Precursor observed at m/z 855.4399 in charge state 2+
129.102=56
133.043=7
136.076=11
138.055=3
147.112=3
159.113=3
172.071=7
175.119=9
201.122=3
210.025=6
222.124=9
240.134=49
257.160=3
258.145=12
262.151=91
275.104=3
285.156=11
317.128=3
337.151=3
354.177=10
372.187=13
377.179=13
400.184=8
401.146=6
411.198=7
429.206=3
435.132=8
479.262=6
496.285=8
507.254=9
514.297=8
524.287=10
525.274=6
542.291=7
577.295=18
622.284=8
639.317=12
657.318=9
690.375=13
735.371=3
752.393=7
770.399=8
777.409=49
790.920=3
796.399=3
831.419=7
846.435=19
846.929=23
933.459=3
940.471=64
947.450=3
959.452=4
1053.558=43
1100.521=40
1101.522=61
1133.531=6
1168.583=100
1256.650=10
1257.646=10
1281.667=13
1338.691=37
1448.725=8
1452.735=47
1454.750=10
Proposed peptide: EKNGIDIYSLTVDSR - almost certain
Monoisotopic mass: 1708.8632 Da; Precursor mass error: +1.2 ppm; Bond coverage: 13 of 14; From protein: Inter-alpha-trypsin inhibitor heavy chain H4 (ITIH4, Q14624); Protein positions: 29-43; Observed mass: 1708.865 Da; Specificity: one end was not made by the enzyme
Identified fragments:
136.076 → imm(Y)
172.071 → int(NG)
175.119 → y1
201.122 → int(SL)
240.134 → b2-H2O
258.145 → b2
262.151 → y2
285.156 → int(NGI)
354.177 → b3-H2O
372.187 → b3
377.179 → y3
400.184 → int(NGID)
411.198 → b4-H2O
429.206 → b4
514.297 → a5
524.287 → b5-H2O
542.291 → b5
577.295 → y5
639.317 → b6-H2O
657.318 → b6
690.375 → y6
752.393 → b7-H2O
770.399 → b7
777.409 → y7
790.920 → y14++
846.435 → p-H2O++
846.929 → p-NH3++
933.459 → b8
940.471 → y8
1053.558 → y9
1168.583 → y10
1281.667 → y11
1338.691 → y12
1448.725 → b13
1452.735 → y13

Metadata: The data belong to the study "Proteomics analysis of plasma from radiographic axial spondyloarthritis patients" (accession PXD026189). The material is from Homo sapiens. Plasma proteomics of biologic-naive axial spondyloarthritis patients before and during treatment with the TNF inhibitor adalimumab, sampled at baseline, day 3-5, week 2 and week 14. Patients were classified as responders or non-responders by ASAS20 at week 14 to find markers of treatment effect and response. Plasma depleted of six abundant proteins (Hu6 affinity cartridge), short SDS-PAGE migration, single band excised, trypsin digestion, label-free LC-MS/MS on Q Exactive HF. The sample: material: depleted plasma; time: baseline; treatment: none (pre-treatment); clinical group: axial spondyloarthritis, non-responder. Proteolysis was carried out with trypsin. Spectra were acquired on Q Exactive HF.